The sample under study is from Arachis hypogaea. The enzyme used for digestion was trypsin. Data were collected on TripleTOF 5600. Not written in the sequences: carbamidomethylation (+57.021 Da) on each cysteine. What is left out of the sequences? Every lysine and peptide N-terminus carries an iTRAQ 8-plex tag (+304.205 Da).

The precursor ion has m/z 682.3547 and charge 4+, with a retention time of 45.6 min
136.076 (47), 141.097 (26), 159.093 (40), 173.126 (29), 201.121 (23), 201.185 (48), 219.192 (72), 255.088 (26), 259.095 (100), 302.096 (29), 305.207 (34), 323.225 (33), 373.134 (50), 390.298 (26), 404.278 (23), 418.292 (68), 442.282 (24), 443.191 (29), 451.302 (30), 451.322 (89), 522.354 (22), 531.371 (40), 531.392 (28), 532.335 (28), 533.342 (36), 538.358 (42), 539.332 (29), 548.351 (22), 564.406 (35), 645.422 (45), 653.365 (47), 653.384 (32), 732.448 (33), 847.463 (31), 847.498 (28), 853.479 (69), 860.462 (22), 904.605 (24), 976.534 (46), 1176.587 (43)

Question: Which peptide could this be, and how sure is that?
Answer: LLSNDEAEVDDAALISIDSK
ID confidence: confident, 98%

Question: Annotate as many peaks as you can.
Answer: 451.322 (y1), 538.358 (y2), 653.384 (y3), 853.479 (y5), 418.292 (b1), 531.371 (b2), 732.448 (b4), 847.498 (b5), 976.534 (b6), 1176.587 (b8), 390.298 (a1), 302.096 (int. DDA), 373.134 (int. DDAA)

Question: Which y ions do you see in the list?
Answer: y1, y2, y3 and y5.

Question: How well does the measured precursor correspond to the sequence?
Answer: Referenced to the computed m/z of 682.3693, the error is -21.5 ppm.

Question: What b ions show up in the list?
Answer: b1, b2, b4, b5, b6 and b8.